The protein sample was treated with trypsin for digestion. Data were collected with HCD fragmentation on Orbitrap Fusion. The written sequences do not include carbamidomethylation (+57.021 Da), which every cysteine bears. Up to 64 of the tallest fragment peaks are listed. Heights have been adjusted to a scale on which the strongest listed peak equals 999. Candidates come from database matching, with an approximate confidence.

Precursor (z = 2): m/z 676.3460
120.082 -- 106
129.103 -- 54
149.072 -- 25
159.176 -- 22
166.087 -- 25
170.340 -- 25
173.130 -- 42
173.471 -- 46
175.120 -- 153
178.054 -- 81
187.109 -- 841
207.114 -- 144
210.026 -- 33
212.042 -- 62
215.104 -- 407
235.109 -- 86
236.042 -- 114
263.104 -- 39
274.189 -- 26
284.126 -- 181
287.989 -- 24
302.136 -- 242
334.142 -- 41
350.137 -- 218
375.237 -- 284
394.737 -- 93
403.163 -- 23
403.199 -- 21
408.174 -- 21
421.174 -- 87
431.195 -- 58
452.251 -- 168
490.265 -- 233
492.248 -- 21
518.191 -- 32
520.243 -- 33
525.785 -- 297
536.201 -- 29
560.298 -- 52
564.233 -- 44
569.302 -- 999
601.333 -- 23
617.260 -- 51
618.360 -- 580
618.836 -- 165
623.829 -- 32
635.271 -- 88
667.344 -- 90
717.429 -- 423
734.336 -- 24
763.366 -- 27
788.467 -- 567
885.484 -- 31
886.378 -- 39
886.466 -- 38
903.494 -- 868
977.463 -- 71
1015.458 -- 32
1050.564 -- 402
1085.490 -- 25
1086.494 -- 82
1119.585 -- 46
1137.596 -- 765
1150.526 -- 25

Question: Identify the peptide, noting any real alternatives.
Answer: DVSFDAVKDTVR
Match probability: 99%

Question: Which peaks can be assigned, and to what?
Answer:
120.082 imm(F)
175.120 y1+
187.109 a2+
207.114 SF-CO internal
215.104 b2+
235.109 SF internal
263.104 FD internal
274.189 y2+
284.126 b3-H2O+
302.136 b3+
334.142 FDA internal
350.137 SFD internal
375.237 y3+
394.737 y7++
421.174 SFDA internal
431.195 b4-H2O+
452.251 y8++
490.265 y4+
525.785 y9++
560.298 y10-H2O++
564.233 b5+
569.302 y10++
601.333 y5-NH3+
617.260 b6-H2O+
618.360 y5+
618.836 y11++
635.271 b6+
667.344 precursor-H2O++
717.429 y6+
734.336 b7+
788.467 y7+
885.484 y8-H2O+
886.466 y8-NH3+
903.494 y8+
977.463 b9+
1050.564 y9+
1119.585 y10-H2O+
1137.596 y10+

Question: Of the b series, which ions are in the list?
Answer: b2, b3, b5, b6, b7 and b9.

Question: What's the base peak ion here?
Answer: m/z 569.302 is y10++: the last 10 residues (SFDAVKDTVR), charge 2+.

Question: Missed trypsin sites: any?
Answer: 1, located after K8.